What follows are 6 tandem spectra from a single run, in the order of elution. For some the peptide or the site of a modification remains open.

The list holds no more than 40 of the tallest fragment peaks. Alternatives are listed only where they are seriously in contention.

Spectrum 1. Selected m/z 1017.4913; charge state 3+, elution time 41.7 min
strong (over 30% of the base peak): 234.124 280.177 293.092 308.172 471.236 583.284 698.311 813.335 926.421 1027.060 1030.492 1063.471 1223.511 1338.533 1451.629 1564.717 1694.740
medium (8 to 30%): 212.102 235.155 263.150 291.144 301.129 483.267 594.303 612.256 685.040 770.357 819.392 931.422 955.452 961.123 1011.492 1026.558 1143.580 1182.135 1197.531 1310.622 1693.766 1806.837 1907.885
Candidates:
- (cam)-IHYTNTSGVLTLEILDC(cam)HIDDSGTYR | 55%
- IH(cam)YTNTSGVLTLEILDC(cam)HIDDSGTYR | 20%
Same sequence; the site is what is uncertain.
Assignments (best match): {"308.172": "b2", "583.284": "y5", "1338.533": "y11", "813.335": "y7", "1451.629": "y12", "926.421": "y8", "1223.511": "y10", "1063.471": "y9", "698.311": "y6", "1030.492": "b9", "1564.717": "y13", "471.236": "b3", "280.177": "a2", "1693.766": "y14", "1907.885": "y16", "931.422": "b8", "301.129": "int. HY", "1806.837": "y15", "1143.580": "b10", "770.357": "b6-NH3", "612.256": "y10++", "1011.492": "parent-H2O+++"}

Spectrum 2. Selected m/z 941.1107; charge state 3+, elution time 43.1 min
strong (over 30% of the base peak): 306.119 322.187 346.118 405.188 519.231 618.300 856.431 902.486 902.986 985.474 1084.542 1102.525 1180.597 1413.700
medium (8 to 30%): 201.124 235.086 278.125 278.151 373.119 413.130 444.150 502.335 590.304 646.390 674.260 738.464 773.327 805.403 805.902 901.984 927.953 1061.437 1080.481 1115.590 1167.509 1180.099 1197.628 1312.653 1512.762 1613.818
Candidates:
- AN(-nh3)HVNVPDC(cam)AFTVTDLVEGGKYEFR | 70%
Assignments: {"519.231": "b5", "306.119": "b3", "618.300": "b6", "1180.597": "y10-NH3", "1413.700": "y12", "985.474": "y8", "405.188": "b4", "1102.525": "y19++", "856.431": "y7", "322.187": "y2", "1084.542": "y9", "1613.818": "y14", "278.125": "a3", "1312.653": "y11", "1197.628": "y10", "1512.762": "y13", "590.304": "a6", "201.124": "int. TV", "373.119": "int. PDC(cam)"}

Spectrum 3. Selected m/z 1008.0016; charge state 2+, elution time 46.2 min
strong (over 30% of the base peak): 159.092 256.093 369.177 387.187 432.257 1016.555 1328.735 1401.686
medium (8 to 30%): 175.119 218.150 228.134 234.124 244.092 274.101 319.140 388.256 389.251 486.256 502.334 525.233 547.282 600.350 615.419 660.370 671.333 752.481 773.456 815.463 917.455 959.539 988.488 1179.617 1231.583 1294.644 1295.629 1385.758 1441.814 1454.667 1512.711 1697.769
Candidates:
- (cam)-DTLVQGLNEAGDDLEAVAK | 70%
Assignments: {"369.177": "b3-H2O", "256.093": "b2-H2O", "387.187": "b3", "1401.686": "y14", "274.101": "b2", "486.256": "b4", "917.455": "y9", "1231.583": "y12", "988.488": "y10", "1512.711": "y15-NH3", "388.256": "y4", "218.150": "y2", "671.333": "b6", "244.092": "int. NE", "228.134": "int. VQ"}

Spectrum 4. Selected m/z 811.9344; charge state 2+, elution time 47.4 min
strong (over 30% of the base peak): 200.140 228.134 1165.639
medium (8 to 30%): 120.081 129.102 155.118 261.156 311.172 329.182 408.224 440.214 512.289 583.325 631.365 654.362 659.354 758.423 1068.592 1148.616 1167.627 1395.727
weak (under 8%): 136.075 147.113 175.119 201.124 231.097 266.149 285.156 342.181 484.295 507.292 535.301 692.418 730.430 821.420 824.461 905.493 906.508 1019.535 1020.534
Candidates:
- (cam)-GITEPPFGLFVFNK | 65%
Assignments: {"200.140": "a2", "1165.639": "y10", "228.134": "b2", "311.172": "b3-H2O", "583.325": "y10++", "129.102": "y1-H2O", "329.182": "b3", "659.354": "int. PPFGLF", "120.081": "immonium F", "1068.592": "y9", "408.224": "y3", "261.156": "y2", "512.289": "int. PPFGL", "654.362": "y5", "1395.727": "y12", "1148.616": "y10-NH3", "440.214": "b4-H2O", "824.461": "y7", "231.097": "int. TE", "147.113": "y1", "507.292": "y4", "342.181": "int. PPF"}

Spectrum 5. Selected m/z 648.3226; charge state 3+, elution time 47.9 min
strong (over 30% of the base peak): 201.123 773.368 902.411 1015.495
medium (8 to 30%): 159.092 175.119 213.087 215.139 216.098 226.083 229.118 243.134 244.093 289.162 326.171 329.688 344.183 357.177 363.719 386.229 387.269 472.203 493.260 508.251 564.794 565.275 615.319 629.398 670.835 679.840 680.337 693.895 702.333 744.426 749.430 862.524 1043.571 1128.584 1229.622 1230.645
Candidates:
- DLNELQ(deam)TLIEAHFENR | 98%
Mods: deamidation on Q6
Precursor error: +1.4 ppm
Assignments: {"201.123": "a2", "902.411": "y7", "1015.495": "y8", "773.368": "y6", "244.093": "int. NE", "565.275": "y4", "702.333": "y5", "1128.584": "y9", "215.139": "int. TL", "289.162": "y2", "1229.622": "y10", "229.118": "b2", "243.134": "int. EL", "175.119": "y1", "326.171": "int. LQ(deam)T-H2O", "216.098": "int. NE-CO", "344.183": "int. LQ(deam)T", "564.794": "y9++", "615.319": "y10++", "357.177": "int. LNE", "508.251": "y8++", "680.337": "y11++ isotope", "226.083": "int. NE-H2O", "679.840": "y11++", "472.203": "b4", "670.835": "y11-H2O++"}

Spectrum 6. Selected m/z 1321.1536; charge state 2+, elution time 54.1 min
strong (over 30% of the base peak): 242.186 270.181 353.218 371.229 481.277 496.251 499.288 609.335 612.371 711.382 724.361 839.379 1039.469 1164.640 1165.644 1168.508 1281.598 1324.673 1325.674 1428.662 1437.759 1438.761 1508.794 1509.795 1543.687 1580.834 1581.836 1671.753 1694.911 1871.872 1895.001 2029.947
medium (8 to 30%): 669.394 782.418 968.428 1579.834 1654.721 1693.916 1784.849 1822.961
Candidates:
- (cam)-VLTQIGTSIQDFIEAEDDLSSFR | 75%
Assignments: {"242.186": "a2", "270.181": "b2", "2029.947": "y18", "481.277": "b4-H2O", "612.371": "b5", "499.288": "b4", "1168.508": "y10", "1039.469": "y9", "609.335": "y5", "1428.662": "y12", "724.361": "y6", "353.218": "b3-H2O", "1671.753": "y14", "1543.687": "y13", "1871.872": "y16", "371.229": "b3", "496.251": "y4", "1281.598": "y11", "968.428": "y8", "669.394": "b6", "1654.721": "y14-NH3", "1784.849": "y15"}

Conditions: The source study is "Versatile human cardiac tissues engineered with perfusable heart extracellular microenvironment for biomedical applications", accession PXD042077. The sample was sourced from Sus scrofa domesticus. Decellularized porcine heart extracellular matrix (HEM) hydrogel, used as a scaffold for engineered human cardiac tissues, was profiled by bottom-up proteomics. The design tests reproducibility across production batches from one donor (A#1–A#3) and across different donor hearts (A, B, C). enzyme=trypsin. MS2 spectra: HCD, acquired on Q Exactive HF.